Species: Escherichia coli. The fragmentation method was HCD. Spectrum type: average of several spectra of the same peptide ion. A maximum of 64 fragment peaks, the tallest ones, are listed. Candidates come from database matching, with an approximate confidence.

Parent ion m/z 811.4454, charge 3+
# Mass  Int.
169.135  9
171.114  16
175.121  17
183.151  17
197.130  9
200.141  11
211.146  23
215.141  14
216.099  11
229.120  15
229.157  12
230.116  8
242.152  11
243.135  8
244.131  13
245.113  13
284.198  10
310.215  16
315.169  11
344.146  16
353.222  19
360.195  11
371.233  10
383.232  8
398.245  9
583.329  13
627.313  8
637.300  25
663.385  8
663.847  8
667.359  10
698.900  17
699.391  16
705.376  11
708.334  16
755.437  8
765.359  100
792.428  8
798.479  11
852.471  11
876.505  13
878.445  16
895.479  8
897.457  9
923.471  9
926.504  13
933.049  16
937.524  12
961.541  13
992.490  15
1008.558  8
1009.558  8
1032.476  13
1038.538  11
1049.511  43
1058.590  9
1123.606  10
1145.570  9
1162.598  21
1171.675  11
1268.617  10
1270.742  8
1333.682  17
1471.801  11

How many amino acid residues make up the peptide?
Number of residues: 24.

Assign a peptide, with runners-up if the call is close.
GLLSLSQVYPLVLGNLGAGNSTMK [99%]

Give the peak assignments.
171.114: b2
183.151: PL-CO internal
211.146: PL internal
216.099: SQ internal
242.152: LGA internal
284.198: b3
310.215: PLV internal
315.169: SQV internal
353.222: b4-H2O
360.195: VYP internal
371.233: b4
398.245: LGNL internal
637.300: y6
708.334: y7
765.359: y8
798.479: b8
878.445: y9
961.541: b9
992.490: y10
1032.476: y11-NH3
1049.511: y11
1058.590: b10
1145.570: y12-NH3
1162.598: y12
1171.675: b11
1270.742: b12
1471.801: y15

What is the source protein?
Putative anti-FlhC(2)FlhD(4) factor YdiV (ydiV, P76204), residues 129 to 152.

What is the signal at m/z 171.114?
m/z 171.114 corresponds to b2, i.e. the first 2 residues (GL), charge 1+.

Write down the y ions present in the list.
y6, y7, y8, y9, y10, y11, y12 and y15.

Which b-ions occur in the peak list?
b2, b3, b4, b8, b9, b10, b11 and b12.